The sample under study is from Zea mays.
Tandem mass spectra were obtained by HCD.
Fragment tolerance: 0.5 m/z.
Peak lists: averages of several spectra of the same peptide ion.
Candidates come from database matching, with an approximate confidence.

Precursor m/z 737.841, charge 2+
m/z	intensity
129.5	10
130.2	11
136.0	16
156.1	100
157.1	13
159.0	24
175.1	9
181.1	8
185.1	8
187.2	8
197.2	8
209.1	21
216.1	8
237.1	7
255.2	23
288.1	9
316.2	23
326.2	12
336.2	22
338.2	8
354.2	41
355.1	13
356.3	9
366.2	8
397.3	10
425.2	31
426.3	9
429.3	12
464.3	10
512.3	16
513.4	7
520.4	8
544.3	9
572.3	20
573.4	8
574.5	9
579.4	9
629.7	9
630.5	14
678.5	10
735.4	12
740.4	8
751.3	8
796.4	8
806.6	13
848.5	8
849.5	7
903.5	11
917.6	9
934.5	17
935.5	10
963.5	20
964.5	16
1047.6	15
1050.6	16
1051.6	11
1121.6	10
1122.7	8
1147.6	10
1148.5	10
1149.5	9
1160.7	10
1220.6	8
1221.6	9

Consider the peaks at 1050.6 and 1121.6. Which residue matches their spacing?
Between the peaks lies a gap of 71.0, matching alanine (A), for which the residue mass is 71.0.

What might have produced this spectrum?
* SEHAFYLDWAVH (secure)

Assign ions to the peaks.
  136.0 immonium Y
  156.1 y1
  159.0 immonium W
  237.1 y2-H2O
  255.2 y2
  326.2 y3 or a3
  336.2 b3-H2O
  354.2 b3
  355.1 b3 iso1
  397.3 a4
  425.2 b4
  426.3 b4 iso1
  512.3 y4
  544.3 a5
  572.3 b5
  573.4 b5 iso1
  735.4 b6
  740.4 y6
  848.5 b7
  903.5 y7
  963.5 b8
  1050.6 y8
  1051.6 y8 iso1
  1121.6 y9
  1122.7 y9 iso1
  1220.6 b10

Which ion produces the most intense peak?
m/z: 156.1 | Ion: y1 | Description: the last residue (H), charge 1+

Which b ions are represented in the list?
b3, b4, b5, b6, b7, b8 and b10.

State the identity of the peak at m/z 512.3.
m/z: 512.3 | Ion: y4 | Description: the last 4 residues (WAVH), charge 1+

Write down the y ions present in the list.
y1, y2, y4, y6, y7, y8 and y9.